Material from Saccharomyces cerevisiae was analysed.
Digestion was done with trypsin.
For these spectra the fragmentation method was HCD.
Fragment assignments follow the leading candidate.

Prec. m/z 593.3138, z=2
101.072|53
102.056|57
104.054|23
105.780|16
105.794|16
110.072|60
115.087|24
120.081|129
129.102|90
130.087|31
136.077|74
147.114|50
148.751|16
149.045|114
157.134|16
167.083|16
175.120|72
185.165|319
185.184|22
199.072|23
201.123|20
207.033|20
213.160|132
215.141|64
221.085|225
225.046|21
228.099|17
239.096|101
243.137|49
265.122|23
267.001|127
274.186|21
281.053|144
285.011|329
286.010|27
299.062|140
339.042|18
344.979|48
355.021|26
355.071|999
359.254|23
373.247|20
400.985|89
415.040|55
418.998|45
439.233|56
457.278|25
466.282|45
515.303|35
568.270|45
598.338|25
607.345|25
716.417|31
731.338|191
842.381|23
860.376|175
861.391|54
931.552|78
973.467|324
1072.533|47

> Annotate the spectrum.
- 973.467: y7
- 185.165: a2
- 731.338: y5
- 860.376: y6
- 213.160: b2
- 136.077: imm. Y
- 175.120: y1
- 102.056: imm. E
- 439.233: y3
- 1072.533: y8
- 568.270: y4
- 842.381: y6-H2O

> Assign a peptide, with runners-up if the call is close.
LVLEYETYR (99%)

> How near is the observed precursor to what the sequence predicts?
Compared with the calculated m/z (593.3111), the error amounts to +4.5 ppm.

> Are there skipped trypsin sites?
It has none.